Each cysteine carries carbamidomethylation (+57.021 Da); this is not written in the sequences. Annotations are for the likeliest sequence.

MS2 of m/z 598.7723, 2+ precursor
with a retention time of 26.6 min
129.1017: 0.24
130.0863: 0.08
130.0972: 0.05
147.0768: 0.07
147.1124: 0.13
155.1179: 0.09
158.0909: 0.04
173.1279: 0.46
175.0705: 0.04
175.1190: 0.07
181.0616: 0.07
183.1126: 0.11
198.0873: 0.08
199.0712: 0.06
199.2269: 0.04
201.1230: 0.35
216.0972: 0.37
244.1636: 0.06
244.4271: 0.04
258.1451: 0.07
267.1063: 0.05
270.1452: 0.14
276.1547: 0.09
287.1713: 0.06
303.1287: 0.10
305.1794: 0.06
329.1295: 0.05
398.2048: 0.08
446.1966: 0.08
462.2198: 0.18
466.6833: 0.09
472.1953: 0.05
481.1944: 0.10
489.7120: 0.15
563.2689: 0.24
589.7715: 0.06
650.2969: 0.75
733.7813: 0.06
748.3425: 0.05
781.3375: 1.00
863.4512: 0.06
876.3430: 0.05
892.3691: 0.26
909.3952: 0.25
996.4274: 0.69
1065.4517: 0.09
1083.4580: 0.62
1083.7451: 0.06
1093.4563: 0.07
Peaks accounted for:
147.1124  y1
276.1547  y2
462.2198  y4
563.2689  y5
650.2969  y6
781.3375  y7
909.3952  y8
996.4274  y9
1083.4580  y10
201.1230  b2
129.1017  y1-H2O
130.0863  y1-NH3
258.1451  y2-H2O
892.3691  y8-NH3
446.1966  y8-H2O 2+
489.7120  y9-H2O 2+
1065.4517  y10-H2O
183.1126  b2-H2O
270.1452  b3-H2O
398.2048  b4-H2O
173.1279  a2
589.7715  precursor-H2O 2+
147.0768  internal SS-CO
175.0705  internal SS
198.0873  internal SQ-H2O
216.0972  internal SQ
303.1287  internal SSQ
Candidate: LSSQMSTGEEK, probability 0.99
Modified residues: none
Calculated mass: 1195.5391 Da
From protein: Metadherin (Mtdh, A0A8C2QFL3)
Order not fixed by the main ion series: G8-E9

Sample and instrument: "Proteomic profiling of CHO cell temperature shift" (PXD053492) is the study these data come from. Sample source (organism): Cricetulus griseus. The sample: strain: CHO-K1 (monoclonal antibody producing); material: cells; medium: SFM-II; treatment: 37 °C (no shift). Cleaved with trypsin. Instrument = Orbitrap Eclipse; fragmentation = HCD.